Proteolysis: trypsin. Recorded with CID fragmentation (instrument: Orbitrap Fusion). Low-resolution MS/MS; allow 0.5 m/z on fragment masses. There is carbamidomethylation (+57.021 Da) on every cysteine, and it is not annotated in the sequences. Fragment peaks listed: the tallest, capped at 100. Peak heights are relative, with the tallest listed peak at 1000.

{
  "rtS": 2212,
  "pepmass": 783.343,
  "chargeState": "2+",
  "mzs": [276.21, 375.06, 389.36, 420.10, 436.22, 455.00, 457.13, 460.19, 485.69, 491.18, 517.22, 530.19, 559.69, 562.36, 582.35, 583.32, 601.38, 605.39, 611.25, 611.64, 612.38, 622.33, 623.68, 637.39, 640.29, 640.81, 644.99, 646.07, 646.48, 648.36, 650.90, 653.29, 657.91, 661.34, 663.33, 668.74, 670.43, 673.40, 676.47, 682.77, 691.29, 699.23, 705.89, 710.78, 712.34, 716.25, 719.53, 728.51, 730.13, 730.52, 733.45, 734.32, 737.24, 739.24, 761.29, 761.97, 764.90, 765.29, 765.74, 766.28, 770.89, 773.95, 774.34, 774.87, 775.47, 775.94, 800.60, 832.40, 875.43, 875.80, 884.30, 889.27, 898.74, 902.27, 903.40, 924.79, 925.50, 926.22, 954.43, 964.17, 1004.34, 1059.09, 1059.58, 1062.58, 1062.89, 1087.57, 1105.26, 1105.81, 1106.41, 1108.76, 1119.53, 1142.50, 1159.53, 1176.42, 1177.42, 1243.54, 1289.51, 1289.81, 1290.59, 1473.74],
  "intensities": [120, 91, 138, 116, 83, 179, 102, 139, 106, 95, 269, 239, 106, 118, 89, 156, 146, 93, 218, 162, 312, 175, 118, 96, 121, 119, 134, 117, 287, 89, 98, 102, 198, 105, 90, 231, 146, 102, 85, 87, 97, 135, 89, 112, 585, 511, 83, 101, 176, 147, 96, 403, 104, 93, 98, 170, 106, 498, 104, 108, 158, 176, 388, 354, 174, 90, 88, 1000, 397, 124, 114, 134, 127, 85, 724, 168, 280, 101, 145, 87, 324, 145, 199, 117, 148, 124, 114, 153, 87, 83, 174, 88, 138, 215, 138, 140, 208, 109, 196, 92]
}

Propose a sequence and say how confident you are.
AASCGDTAGEEGALTR
Confidence in the match: very high, 99%

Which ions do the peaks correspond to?
- y2, 276.21
- y3, 389.36
- y4, 460.19
- y5, 517.22
- y6, 646.48
- b7, 663.33
- y14(2+), 712.34
- b8-H2O, 716.25
- b8, 734.32
- prec-H2O(2+), 774.34
- y8, 832.40
- b10-H2O, 902.27
- y9, 903.40
- y10, 1004.34
- y11, 1119.53
- y12-NH3 or b13-H2O, 1159.53
- y12, 1176.42

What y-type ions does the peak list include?
y2, y3, y4, y5, y6, y8, y9, y10, y11, y12 and y14.

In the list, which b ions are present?
b7 and b8.

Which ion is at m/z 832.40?
Peak at m/z 832.40, assigned y8: the last 8 residues (GEEGALTR), charge 1+.